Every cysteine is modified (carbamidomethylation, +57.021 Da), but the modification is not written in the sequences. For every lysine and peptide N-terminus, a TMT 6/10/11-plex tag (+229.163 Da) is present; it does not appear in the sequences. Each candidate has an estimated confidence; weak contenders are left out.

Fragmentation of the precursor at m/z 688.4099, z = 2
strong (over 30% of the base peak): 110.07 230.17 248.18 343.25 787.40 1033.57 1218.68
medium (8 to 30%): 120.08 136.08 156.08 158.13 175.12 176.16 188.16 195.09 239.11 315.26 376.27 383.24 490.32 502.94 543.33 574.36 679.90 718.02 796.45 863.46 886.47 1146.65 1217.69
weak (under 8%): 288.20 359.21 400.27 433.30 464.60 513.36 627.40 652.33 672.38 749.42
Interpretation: LGLNCVGGK
ID confidence: 99%
Modifications: only the fixed ones
Theoretical neutral mass: 1374.8059 Da
Precursor mass error: -0.5 ppm
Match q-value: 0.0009
From protein: Enoyl-[acyl-carrier-protein] reductase, mitochondrial (NEMVEDRAFT_v1g228294, A7RLW5)
Location: 213-221
Organism: Nematostella vectensis
What each peak is: tag ion = 230.17; a(1) = 315.26; b(1) = 343.25; y(1) = 376.27; b(2) = 400.27; y(2) = 433.30; y(3) = 490.32; b(3) = 513.36; b(4) = 627.40; parent-NH3(2+) = 679.90; y(5) = 749.42; y(6) = 863.46

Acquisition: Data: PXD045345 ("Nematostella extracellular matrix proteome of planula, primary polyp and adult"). The analysed material came from Nematostella vectensis. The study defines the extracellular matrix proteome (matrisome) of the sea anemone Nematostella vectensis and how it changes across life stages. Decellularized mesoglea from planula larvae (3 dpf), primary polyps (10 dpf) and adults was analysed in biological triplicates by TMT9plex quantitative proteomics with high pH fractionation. Sample details: material: decellularized mesoglea (extracellular matrix). Protease used: trypsin. Recorded on Q Exactive.